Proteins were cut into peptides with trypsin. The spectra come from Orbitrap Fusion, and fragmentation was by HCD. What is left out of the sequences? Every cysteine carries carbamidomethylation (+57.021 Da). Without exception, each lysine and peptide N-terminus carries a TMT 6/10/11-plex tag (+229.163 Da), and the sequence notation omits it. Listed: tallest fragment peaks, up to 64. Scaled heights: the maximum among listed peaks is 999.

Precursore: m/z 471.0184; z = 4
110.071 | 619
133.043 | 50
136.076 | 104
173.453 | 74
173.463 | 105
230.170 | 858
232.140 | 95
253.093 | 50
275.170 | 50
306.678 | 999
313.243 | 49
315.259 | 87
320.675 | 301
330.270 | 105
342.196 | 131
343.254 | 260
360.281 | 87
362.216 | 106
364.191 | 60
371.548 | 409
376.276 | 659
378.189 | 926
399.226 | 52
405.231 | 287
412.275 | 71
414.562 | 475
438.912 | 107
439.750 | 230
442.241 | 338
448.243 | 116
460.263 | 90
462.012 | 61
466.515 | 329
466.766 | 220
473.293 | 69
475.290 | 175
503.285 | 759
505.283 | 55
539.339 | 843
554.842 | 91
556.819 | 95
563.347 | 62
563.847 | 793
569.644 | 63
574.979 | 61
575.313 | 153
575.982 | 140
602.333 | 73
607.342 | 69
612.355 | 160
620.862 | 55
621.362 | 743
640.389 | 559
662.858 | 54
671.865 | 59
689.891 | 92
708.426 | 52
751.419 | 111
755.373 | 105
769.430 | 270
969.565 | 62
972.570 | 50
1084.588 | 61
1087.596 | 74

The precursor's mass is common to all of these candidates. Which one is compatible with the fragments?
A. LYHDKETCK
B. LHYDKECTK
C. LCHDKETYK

Option C, LCHDKETYK.

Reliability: 0.99
Fragment annotation: 378.189 is b4²⁺, 230.170 is tag ion, 539.339 is y2, 563.847 is y5²⁺, 503.285 is b2, 621.362 is y6²⁺, 376.276 is y1, 110.071 is imm(H), 640.389 is y3, 414.562 is b6³⁺, 371.548 is b5³⁺, 466.515 is p-H2O⁴⁺, 320.675 is b3²⁺, 769.430 is y4, 343.254 is b1, 466.766 is p-NH3⁴⁺, 475.290 is a2, 612.355 is a3, 448.243 is b7³⁺, 751.419 is y4-H2O, 755.373 is b4, 136.076 is imm(Y), 556.819 is b5²⁺, 689.891 is y7²⁺, 554.842 is y5-H2O²⁺, 460.263 is y7³⁺, 315.259 is a1, 602.333 is DKE internal, 473.293 is DK internal, 671.865 is b7²⁺, 662.858 is b7-H2O²⁺, 253.093 is HD internal, 133.043 is imm(C(cam))